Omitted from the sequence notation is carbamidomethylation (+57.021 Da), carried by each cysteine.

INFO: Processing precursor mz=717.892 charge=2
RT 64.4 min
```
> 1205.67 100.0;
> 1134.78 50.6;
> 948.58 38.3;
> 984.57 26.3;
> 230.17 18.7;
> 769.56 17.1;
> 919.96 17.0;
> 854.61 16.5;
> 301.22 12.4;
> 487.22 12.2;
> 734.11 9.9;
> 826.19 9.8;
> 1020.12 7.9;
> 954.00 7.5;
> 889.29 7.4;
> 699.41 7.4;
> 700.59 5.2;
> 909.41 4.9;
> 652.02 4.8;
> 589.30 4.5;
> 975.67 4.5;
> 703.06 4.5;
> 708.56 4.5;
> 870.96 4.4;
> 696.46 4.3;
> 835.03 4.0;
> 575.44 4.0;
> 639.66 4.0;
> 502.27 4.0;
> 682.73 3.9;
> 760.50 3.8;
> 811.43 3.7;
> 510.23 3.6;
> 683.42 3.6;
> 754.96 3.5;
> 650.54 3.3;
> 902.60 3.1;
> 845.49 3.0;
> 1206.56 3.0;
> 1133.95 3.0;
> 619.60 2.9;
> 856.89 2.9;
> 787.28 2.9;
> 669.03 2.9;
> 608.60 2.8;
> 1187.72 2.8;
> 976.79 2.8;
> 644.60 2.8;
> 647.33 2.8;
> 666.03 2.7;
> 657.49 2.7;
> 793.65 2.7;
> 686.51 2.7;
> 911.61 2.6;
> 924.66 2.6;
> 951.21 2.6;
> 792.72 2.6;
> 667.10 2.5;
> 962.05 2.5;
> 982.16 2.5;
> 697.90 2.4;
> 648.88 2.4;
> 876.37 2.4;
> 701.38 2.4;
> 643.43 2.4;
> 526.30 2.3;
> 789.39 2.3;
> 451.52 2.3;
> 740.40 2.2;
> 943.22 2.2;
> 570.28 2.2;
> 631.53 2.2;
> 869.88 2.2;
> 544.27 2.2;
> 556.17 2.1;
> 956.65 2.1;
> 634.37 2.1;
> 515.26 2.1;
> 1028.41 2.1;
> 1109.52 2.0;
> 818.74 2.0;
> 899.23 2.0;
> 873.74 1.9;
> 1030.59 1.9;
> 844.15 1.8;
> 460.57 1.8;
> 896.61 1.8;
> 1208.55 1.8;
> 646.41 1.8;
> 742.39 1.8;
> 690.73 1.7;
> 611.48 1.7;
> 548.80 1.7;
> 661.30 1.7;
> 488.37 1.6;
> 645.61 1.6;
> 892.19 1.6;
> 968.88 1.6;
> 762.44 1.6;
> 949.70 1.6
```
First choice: VLLSLEHGVWAPN, 99%
Modifications: none
Calculated mass: 1433.7667 Da
Share of listed intensity explained: 43%
Cleavages seen: 6 of 12
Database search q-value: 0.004
Taxon: Mus musculus
Termini: one end was not made by the enzyme
Order not fixed by the main ion series: V1-L3, S4-L5, E6-H7, G8-V9, P12-N13
Peaks accounted for: 230.17: y2 | 301.22: y3 | 487.22: y4 | 488.37: y4 iso1 | 526.30: b5 | 643.43: y6 | 909.41: y8 | 948.58: b9 | 949.70: b9 iso1 | 1109.52: y10 | 1134.78: b10 | 1187.72: b11-H2O | 1205.67: b11 | 1206.56: b11 iso1

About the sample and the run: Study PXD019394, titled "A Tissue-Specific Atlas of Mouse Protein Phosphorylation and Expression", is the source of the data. Organism of origin: Mus musculus. Sample details: run type: fraction series; material: brain; extract: whole proteome, in-gel tryptic digest; fraction: 2. The peptides result from digestion with trypsin. Spectra were acquired by CID fragmentation; the instrument was LTQ Orbitrap. Expect fragment mass errors of up to 0.5 m/z.